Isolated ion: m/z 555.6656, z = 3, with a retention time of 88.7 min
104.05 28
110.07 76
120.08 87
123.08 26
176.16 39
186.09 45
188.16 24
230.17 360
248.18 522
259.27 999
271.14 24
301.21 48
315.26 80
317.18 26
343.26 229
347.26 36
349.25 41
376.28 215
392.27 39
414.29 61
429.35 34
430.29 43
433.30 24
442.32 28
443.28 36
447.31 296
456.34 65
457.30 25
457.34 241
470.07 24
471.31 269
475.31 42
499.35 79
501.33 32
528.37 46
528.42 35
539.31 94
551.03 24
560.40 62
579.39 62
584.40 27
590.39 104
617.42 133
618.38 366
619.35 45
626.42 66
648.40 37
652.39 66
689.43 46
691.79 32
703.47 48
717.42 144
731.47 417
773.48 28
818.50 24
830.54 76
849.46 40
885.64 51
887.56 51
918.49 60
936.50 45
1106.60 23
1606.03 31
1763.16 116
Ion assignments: {"immonium M": 104.05, "whole tag": 230.17, "y1": 376.28, "b2": 430.29, "y2": 447.31, "y3": 560.40, "y4": 617.42, "b5": 717.42}
Leading candidate: [+229.1629]-SIMGVMSLGIAK[+229.1629]
Confidence: 85%
Other candidates: something else, probability 15%
Chemical formula: C68[13C]8H135N15[15N]2O19S2
Share of listed intensity explained: 19%
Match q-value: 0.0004
From protein: Phosphocarrier protein HPr (ptsH, P08877)
Protein positions: 46-57
Taxon: Bacillus subtilis
Order not shown by the fragments: S1-I2, M3-V5, M6-L8

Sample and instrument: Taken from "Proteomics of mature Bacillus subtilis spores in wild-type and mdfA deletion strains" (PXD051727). The analysed material came from Bacillus subtilis PY79. Experimental condition: strain: PY79; material: mature spores; extract: high pH reversed-phase peptide fraction; fraction: 8. Proteins were digested with trypsin. Recorded on Orbitrap Fusion.